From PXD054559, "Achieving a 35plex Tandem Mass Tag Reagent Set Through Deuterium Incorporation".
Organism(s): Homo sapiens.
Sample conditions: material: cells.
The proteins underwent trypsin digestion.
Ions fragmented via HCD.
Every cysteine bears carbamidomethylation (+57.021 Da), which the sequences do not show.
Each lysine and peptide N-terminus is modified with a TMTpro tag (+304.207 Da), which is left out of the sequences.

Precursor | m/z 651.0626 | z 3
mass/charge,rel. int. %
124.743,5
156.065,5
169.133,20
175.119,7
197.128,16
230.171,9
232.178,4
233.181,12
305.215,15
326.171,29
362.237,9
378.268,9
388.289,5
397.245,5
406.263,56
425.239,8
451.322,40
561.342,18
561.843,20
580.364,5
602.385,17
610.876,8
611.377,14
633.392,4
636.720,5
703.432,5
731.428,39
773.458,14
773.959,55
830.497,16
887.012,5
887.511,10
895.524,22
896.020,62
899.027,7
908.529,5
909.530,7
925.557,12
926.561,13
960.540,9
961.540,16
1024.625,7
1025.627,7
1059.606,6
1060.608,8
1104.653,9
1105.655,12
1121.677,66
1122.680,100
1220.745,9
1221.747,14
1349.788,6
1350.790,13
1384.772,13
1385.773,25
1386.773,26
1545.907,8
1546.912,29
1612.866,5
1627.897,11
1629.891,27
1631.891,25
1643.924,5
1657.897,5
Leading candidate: TPVEVPVGGFKGR [0.99]
Modifications: only the fixed ones
Theoretical neutral mass: 1950.1548 Da
Intensity explained: 39%
Cleavages seen: 7 of 12
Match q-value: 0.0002
From protein: Plectin (PLEC, Q15149)
Residues the ladder does not order: P2-V3, G8-G12
Identified fragments: 175.119 y1, 305.215 cleaved tag, 326.171 internal PVE, 378.268 a1, 406.263 b1, 425.239 internal PVEV, 561.342 y8^2, 561.843 y8^2+i, 602.385 b3, 610.876 y9^2, 703.432 a4, 731.428 b4, 773.458 y12^2, 830.497 b5, 908.529 y6-NH3, 909.530 b6-H2O, 925.557 y6, 926.561 y6+i, 1024.625 y7, 1025.627 y7+i, 1104.653 y8-NH3, 1105.655 y8-NH3+i, 1121.677 y8, 1220.745 y9, 1349.788 y10, 1545.907 y12